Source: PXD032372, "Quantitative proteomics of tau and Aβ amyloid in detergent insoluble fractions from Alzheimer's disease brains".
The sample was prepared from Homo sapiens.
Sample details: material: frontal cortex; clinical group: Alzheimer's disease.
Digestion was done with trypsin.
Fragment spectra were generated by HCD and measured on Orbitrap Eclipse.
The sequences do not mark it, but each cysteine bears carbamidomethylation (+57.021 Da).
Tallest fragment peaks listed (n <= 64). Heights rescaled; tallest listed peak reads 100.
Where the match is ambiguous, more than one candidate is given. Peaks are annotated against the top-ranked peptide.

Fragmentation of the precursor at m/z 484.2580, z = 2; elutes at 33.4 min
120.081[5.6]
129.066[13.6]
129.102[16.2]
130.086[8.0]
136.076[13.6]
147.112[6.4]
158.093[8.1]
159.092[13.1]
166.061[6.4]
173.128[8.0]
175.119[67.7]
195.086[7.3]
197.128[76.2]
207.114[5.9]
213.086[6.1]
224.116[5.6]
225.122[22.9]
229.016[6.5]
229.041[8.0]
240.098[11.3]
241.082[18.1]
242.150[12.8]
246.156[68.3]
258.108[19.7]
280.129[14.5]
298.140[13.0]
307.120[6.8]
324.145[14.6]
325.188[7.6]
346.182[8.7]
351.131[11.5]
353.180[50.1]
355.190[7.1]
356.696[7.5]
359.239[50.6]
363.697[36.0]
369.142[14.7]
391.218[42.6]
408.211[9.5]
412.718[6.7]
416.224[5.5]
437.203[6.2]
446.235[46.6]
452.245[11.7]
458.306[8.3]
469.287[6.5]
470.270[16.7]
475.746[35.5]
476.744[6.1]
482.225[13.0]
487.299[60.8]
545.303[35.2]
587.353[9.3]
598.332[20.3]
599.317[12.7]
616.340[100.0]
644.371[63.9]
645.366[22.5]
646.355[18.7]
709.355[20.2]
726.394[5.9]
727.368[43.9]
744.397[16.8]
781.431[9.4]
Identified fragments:
175.12,y1+
359.24,y3+
458.31,y4+
587.35,y5+
644.37,y6+
781.43,y7+
391.22,y7++
324.15,b2+
158.09,y1-NH3+
475.75,parent-NH3++
159.09,imm(W)
Candidate peptides:
* WHGEVAIR - 0.99
Modified residues: none; Elemental formula: C44H66N14O11; Monoisotopic mass: 966.5035 Da; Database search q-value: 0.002; Order not fixed by the main ion series: A6-I7